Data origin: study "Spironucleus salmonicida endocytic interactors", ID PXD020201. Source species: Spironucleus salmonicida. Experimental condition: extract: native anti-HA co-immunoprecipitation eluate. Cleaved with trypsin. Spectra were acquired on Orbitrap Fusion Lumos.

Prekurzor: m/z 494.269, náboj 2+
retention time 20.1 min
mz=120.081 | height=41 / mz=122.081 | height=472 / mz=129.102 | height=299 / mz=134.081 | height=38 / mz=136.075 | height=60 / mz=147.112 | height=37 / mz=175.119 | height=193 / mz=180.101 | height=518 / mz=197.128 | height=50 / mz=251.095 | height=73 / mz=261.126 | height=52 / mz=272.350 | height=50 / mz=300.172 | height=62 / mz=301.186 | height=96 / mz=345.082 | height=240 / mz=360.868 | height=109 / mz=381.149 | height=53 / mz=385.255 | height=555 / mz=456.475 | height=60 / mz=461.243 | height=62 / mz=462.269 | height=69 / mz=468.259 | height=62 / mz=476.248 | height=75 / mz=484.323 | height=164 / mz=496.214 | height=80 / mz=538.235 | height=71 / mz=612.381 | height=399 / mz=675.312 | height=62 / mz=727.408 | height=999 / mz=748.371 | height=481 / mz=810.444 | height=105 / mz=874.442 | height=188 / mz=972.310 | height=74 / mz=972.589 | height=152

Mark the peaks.
* 175.119 = y_1 +R
* 385.255 = y_3 +PI
* 484.323 = y_4 +V
* 612.381 = y_5 +Q
* 727.408 = y_6 +D
* 874.442 = y_7 +M[Oxidation]
* 261.126 = b_2 +LM[Oxidation]
* 810.444 = y_7-CH4SO
* 197.128 = b_2-CH4SO
* 462.269 = p-CH4SO 2+

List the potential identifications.
LM[Oxidation]DQVPIR (0.99)

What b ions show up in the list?
b2.

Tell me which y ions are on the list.
y1, y3, y4, y5, y6 and y7.

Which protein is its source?
40S ribosomal protein S3 (SS50377_19169, V6LAG7), residues 108 to 115.

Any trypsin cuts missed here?
Zero.